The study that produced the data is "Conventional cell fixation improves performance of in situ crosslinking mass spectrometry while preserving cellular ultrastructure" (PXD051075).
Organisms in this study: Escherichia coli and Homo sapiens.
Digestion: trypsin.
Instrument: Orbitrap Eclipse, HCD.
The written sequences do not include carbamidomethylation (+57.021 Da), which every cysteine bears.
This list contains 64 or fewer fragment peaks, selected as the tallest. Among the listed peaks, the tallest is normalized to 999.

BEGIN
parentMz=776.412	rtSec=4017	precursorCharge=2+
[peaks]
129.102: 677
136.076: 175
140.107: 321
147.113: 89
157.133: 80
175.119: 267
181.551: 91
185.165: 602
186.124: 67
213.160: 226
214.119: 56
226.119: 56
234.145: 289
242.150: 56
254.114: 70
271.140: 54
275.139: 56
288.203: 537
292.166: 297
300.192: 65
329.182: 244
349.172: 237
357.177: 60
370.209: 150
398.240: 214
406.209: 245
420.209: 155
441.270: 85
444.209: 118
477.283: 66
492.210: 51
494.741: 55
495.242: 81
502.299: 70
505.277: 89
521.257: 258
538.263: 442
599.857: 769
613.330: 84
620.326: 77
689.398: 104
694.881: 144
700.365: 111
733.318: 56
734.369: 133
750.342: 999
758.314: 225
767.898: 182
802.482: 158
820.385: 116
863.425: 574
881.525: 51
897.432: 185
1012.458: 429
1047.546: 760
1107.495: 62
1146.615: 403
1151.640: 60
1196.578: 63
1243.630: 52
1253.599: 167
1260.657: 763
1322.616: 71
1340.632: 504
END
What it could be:
1. YKNVK[Propionyl]LPDAYER	highly likely
Elemental formula: C71H110N18O21; Theoretical neutral mass: 1550.8093 Da; Share of listed intensity explained: 45%; Bonds covered: 8 of 11; From protein: Glucose-6-phosphate 1-dehydrogenase (G6PD, P11413); Position in protein: 428-439; Stretches of unproven order: P7-D8, A9-E11
Fragment assignments: y6 at 750.342, y10 at 1260.657, y8 at 1047.546, y7 at 863.425, y4 at 538.263, y9 at 1146.615, b2 at 292.166, y1 at 175.119, b3 at 406.209, int NVK[Propionyl] at 398.240, precursor-NH3^2+ at 767.898, Imm-Y at 136.076, b6 at 802.482, y11^2+ at 694.881, b5 at 689.398, b4 at 505.277, b7-H2O^2+ at 441.270, int NV-CO at 186.124, a4 at 477.283, b2-NH3 at 275.139, y6-NH3 at 733.318, int NV at 214.119, y10-NH3 at 1243.630, b7-H2O at 881.525